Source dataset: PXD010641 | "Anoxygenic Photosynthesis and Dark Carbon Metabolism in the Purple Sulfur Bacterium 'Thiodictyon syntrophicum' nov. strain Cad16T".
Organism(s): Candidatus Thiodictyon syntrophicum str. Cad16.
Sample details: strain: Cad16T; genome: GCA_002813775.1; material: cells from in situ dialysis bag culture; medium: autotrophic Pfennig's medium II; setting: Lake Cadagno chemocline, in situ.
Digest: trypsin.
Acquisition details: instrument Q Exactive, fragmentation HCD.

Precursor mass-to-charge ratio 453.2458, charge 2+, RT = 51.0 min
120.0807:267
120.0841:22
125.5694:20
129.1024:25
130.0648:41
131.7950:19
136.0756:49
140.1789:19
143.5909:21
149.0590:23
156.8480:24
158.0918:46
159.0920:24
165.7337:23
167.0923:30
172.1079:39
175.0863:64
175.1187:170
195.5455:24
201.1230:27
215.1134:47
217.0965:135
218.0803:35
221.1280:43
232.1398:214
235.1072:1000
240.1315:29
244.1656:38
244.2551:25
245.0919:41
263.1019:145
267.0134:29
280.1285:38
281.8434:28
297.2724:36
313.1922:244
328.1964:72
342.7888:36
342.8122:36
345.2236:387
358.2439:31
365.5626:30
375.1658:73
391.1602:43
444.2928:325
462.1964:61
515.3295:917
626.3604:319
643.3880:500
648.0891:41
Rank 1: DFQAVIGR - near certain
Intensity explained: 76%
Cleavages seen: 6 of 7
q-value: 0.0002
Protein: Tryptophan synthase beta chain (trpB, A0A2K8UGL7)
Location: 219-226
Taxon: Candidatus Thiodictyon
Precursor neutral mass: 904.477 Da
Order not fixed by the main ion series: D1-F2
What each peak is:
175.1187 → y1
232.1398 → y2
345.2236 → y3
444.2928 → y4
515.3295 → y5
643.3880 → y6
263.1019 → b2
391.1602 → b3
462.1964 → b4
158.0918 → y1-NH3
215.1134 → y2-NH3
328.1964 → y3-NH3
626.3604 → y6-NH3
245.0919 → b2-H2O
235.1072 → a2
120.0807 → F immonium